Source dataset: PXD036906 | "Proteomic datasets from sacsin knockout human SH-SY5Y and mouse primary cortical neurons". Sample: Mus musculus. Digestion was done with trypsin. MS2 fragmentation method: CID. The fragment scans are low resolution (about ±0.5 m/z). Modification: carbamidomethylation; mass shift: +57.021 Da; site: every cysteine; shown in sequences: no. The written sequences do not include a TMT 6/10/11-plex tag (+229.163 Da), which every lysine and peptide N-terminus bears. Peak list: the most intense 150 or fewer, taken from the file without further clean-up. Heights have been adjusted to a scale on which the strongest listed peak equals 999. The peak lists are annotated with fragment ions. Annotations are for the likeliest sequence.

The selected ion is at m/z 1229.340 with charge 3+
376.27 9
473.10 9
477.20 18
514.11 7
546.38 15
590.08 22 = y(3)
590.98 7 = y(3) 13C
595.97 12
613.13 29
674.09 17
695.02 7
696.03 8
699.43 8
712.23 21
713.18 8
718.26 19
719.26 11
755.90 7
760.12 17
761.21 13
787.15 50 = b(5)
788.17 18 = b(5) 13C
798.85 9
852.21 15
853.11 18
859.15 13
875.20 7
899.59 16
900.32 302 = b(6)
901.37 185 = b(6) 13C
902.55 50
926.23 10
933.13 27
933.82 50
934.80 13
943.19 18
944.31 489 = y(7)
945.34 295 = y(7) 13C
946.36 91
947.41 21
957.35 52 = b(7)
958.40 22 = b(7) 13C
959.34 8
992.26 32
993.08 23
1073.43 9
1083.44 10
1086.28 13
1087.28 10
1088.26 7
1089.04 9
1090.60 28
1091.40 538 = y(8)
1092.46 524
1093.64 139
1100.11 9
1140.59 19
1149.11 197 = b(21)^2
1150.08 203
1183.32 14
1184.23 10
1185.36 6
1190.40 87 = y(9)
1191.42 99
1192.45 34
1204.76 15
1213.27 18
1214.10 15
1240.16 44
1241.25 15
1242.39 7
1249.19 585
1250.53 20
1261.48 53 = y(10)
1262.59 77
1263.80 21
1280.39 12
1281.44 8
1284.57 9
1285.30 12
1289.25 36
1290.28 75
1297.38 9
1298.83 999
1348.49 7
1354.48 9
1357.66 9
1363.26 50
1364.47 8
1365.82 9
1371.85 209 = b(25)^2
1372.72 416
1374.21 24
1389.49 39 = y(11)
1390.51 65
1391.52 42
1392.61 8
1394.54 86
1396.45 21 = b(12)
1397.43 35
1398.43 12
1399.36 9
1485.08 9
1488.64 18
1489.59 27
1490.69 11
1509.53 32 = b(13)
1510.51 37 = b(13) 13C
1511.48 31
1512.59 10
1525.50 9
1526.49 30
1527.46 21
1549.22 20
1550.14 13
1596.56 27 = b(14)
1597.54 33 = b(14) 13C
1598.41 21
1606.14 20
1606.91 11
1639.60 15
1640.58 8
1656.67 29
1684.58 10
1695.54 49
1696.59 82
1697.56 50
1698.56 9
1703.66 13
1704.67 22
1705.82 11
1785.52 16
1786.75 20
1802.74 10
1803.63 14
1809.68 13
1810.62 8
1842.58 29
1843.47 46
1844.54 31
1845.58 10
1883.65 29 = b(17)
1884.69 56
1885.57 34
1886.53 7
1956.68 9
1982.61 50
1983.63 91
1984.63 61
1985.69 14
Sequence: QDSNLIGPEGGVLSSTVVSQVQAVFPEGALTK
Match probability: 0.99
Modifications: only the fixed ones; Formula: C157[13C]8H271N39[15N]2O53; Intensity explained: 33%; Source protein: Ankyrin-2 (Ank2, Q8C8R3); Location: 1126-1157; Species: Mus musculus; Measured neutral mass: 3684.998 Da